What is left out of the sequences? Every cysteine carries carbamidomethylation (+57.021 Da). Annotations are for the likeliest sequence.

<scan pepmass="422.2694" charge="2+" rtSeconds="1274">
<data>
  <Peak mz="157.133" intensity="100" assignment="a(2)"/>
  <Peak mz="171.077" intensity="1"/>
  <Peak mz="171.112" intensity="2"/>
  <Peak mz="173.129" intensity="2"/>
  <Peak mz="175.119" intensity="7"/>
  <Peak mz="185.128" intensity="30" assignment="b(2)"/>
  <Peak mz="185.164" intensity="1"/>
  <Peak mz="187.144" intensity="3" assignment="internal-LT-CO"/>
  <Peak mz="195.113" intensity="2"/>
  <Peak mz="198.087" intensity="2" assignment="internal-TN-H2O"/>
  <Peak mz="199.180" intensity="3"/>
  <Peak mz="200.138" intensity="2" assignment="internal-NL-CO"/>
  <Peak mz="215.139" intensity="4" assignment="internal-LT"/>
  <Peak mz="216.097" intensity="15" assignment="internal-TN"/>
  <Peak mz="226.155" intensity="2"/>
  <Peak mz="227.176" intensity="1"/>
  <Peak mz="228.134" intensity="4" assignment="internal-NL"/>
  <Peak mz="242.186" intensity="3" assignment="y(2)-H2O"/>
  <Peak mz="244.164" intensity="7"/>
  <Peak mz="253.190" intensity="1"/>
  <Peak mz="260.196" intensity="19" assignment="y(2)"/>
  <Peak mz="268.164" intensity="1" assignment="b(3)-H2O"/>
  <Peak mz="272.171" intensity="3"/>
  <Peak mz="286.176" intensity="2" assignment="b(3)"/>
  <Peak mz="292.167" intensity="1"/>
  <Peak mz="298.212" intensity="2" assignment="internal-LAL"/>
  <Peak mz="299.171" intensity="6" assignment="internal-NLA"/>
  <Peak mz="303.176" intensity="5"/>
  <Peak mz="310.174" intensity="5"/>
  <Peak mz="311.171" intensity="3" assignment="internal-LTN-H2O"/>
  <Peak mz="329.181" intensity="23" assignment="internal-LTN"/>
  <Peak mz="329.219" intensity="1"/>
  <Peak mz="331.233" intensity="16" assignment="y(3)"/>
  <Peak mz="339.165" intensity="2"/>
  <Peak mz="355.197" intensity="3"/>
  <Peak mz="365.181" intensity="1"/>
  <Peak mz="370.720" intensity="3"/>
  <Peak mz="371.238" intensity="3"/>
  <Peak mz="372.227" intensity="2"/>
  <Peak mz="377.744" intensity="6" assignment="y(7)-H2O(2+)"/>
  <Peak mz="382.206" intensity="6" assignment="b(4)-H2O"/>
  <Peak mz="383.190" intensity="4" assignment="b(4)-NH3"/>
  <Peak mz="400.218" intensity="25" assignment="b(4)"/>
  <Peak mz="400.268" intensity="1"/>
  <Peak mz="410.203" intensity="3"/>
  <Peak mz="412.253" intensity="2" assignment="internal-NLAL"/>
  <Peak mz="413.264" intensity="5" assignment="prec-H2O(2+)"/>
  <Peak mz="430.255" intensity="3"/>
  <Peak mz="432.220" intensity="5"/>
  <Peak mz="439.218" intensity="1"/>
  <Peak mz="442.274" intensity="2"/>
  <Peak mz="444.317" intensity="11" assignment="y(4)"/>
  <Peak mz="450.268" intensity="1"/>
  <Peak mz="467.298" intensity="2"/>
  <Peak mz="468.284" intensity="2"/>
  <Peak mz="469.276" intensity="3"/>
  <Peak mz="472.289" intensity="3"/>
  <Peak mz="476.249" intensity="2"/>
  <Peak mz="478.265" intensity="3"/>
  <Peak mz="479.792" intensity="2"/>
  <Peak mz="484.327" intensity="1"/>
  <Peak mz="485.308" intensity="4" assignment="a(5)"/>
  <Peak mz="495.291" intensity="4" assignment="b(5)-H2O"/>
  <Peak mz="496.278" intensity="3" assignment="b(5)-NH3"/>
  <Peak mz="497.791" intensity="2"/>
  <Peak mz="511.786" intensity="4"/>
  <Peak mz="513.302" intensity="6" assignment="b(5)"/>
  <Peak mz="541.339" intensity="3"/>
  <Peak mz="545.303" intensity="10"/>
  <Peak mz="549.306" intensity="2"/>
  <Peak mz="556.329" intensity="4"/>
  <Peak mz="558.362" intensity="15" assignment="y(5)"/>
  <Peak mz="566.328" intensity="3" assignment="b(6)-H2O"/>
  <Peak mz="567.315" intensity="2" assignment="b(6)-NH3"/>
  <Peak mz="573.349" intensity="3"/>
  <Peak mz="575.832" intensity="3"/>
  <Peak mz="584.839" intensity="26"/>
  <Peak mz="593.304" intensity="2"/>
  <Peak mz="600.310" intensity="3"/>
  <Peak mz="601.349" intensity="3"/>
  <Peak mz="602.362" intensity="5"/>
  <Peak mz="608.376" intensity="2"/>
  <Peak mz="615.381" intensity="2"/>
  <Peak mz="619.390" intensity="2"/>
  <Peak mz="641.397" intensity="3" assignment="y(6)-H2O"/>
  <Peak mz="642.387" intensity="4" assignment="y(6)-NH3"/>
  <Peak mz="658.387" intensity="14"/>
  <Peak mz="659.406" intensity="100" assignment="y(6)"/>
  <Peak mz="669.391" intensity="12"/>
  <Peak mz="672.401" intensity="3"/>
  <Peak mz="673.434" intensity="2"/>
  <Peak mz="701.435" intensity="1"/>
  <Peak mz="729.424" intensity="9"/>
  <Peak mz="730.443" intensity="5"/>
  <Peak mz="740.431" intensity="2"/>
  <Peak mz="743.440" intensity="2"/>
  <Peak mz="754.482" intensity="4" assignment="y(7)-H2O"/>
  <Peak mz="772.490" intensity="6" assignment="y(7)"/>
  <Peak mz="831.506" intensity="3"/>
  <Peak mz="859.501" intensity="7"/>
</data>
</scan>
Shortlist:
  ALTNLALK 99%
PTMs: none; Molecular formula: C38H70N10O11; Monoisotopic mass: 842.5226 Da; Intensity explained: 66%; Bond coverage: 6 of 7; Precursor neutral mass: 842.524 Da; Residues the ladder does not order: L7-K8

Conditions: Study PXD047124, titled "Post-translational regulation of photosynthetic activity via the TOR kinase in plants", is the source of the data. Sample species: Nicotiana benthamiana. Recorded for this sample: material: leaf. Cleaved with trypsin. Instrument and fragmentation method: Q Exactive, HCD.